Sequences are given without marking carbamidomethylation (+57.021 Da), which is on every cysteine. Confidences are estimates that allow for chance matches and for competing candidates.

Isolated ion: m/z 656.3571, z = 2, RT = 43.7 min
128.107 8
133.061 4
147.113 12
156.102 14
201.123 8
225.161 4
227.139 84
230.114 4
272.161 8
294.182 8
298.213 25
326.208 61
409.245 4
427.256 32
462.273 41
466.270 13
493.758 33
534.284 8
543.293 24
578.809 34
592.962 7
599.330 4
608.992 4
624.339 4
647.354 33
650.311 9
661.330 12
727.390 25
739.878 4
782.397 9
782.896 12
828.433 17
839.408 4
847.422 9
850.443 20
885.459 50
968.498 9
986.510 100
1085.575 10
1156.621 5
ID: (+42.01)-IAVTGTGAHPAFK - firm
Formula: C60H94N16O17; Theoretical neutral mass: 1310.6983 Da; Precursor error: +1.0 ppm; Intensity explained: 90%; Backbone bonds with an ion: 10 of 12; Protein: Glutathione peroxidase 7 (GPX7, Q96SL4); Location: 118-130; Species: Homo sapiens
Labelled peaks:
128.107,a1
147.113,y1
156.102,b1
201.123,VT internal
227.139,b2
230.114,TGA internal
272.161,AVT internal
294.182,y2
298.213,a3
326.208,b3
409.245,b4-H2O
427.256,b4
462.273,y4
466.270,b5-H2O
493.758,y10++
534.284,y11-H2O++
543.293,y11++
578.809,y12++
599.330,y5
624.339,b7-H2O
647.354,precursor-H2O++
727.390,y7
828.433,y8
850.443,b9
885.459,y9
968.498,y10-H2O
986.510,y10
1085.575,y11
1156.621,y12

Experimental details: The biological source of the sample is Homo sapiens. Digested with trypsin. The experiment used HCD for fragmentation.